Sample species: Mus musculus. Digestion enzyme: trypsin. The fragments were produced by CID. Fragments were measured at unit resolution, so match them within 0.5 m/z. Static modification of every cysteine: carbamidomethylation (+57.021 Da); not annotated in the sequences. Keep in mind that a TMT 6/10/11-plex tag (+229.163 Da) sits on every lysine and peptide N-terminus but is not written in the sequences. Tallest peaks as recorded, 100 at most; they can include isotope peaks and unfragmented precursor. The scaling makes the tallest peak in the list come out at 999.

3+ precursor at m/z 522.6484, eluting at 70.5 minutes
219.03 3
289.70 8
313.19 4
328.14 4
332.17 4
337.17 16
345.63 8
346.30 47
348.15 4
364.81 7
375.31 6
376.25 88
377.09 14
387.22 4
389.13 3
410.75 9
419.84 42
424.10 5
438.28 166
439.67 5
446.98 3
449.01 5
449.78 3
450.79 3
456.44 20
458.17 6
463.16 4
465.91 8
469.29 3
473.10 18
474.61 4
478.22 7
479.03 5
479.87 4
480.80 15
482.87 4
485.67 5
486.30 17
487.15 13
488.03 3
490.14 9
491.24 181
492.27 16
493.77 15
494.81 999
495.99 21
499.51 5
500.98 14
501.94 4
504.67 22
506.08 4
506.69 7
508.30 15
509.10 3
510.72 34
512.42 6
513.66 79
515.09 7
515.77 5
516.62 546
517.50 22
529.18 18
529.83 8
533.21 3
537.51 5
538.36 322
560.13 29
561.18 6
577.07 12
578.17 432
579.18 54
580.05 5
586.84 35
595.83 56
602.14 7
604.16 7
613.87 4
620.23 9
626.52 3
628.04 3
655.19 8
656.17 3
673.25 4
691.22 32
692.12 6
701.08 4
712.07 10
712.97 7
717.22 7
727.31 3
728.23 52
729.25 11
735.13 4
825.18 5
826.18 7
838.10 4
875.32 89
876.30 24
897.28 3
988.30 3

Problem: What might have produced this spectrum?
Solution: IISGQFLSDK
P(correct): 99%

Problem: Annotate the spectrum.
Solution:
346.30 y_4 2+
376.25 y_1
377.09 y_1 isotope
419.84 y_5 2+
438.28 b_6 2+ or b_2-H2O
456.44 b_2
491.24 y_2
492.27 y_2 isotope
494.81 b_7 2+
516.62 parent-H2O 3+
538.36 b_8 2+
560.13 y_3-H2O
561.18 y_3-H2O isotope
578.17 y_3
579.18 y_3 isotope
586.84 b_9-H2O 2+
595.83 b_9 2+
691.22 y_4
692.12 y_4 isotope
728.23 b_5
729.25 b_5 isotope
875.32 b_6
876.30 b_6 isotope

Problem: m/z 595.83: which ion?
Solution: m/z 595.83 = b_9 2+; the first 9 residues (IISGQFLSD), charge 2+.

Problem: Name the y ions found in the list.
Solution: y1, y2, y3, y4 and y5.

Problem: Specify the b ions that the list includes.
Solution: b2, b5, b6, b7, b8 and b9.